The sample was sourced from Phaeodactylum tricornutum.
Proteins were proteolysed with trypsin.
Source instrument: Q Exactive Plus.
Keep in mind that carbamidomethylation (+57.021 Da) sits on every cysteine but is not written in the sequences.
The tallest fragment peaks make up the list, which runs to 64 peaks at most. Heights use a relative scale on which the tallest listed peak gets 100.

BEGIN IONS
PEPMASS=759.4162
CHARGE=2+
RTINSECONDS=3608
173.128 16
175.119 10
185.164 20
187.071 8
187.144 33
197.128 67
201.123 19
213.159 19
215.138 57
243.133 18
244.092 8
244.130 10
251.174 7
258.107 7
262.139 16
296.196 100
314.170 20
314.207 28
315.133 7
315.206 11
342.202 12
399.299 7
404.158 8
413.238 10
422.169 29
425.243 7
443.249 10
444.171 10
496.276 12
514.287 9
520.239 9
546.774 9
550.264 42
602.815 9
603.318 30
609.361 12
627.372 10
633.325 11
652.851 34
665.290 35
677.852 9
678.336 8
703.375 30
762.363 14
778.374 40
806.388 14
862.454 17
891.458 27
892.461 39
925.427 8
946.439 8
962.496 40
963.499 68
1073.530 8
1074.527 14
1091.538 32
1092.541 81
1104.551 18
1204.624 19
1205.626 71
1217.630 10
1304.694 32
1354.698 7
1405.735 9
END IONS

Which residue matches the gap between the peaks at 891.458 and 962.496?
The spacing comes out at 71.038. That corresponds to alanine (A), residue mass 71.037.

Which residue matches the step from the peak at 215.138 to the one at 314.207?
Peak-to-peak difference 99.069; matches valine (V), residue mass 99.068.

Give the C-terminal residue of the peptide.
The residue is lysine (K).

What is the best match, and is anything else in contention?
ITVLEALLDKCDK - confident

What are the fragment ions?
  262.14 y2 +DK
  422.17 y3 +C
  550.26 y4 +K
  665.29 y5 +D
  778.37 y6 +L
  891.46 y7 +L
  962.50 y8 +A
  1091.54 y9 +E
  1204.62 y10 +L
  602.82 y10^2+
  215.14 b2 +IT
  314.21 b3 +V
  627.37 b6 +LEA
  244.13 y2-H2O
  404.16 y3-H2O
  1073.53 y9-H2O
  197.13 b2-H2O
  296.20 b3-H2O
  609.36 b6-H2O
  1354.70 b12-NH3
  677.85 b12-NH3^2+
  187.14 a2
  173.13 internal-TV-CO
  185.16 internal-VL-CO
  201.12 internal-TV
  213.16 internal-VL
  243.13 internal-LE
  314.17 internal-LEA
  342.20 internal-VLE
  413.24 internal-VLEA
  443.25 internal-TVLE

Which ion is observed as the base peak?
Peak at m/z 296.196, assigned b3-H2O: the first 3 residues (ITV), charge 1+ after loss of water.